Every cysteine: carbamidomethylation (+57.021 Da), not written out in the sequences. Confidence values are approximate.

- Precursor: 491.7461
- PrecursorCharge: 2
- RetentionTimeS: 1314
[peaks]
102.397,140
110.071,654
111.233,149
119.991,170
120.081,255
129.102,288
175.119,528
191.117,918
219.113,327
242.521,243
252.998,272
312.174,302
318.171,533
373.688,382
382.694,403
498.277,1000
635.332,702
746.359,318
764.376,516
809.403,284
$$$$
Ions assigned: y1+ +R 175.12, y2+ +H 312.17, y4+ +SV 498.28, y5+ +H 635.33, y5++ 318.17, y6+ +E 764.38, y6++ 382.69, b2+ +AF 219.11, y6-H2O+ 746.36, y6-H2O++ 373.69, a2+ 191.12, imm H 110.07, imm F 120.08
Shortlist: {"AFEHSVHR": "99%"}
Modifications: none
Formula: C43H63N15O12
Error: -0.4 ppm
Matched intensity: 82%
Bond coverage: 5 of 7
From protein: 5'-nucleotidase (NT5E, P21589)
Protein positions: 434-441
Species: Homo sapiens
Precursor neutral mass: 981.478 Da
Residues the ladder does not order: A1-F2, S5-V6

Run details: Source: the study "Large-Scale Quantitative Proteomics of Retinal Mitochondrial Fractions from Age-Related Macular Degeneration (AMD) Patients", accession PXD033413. organism=Homo sapiens. The sample: material: retinal pigment epithelium, organelle-enriched fraction; clinical group: early AMD (Minnesota Grading System stage 2). The digesting enzyme was trypsin. Spectrometer: Orbitrap Fusion Lumos.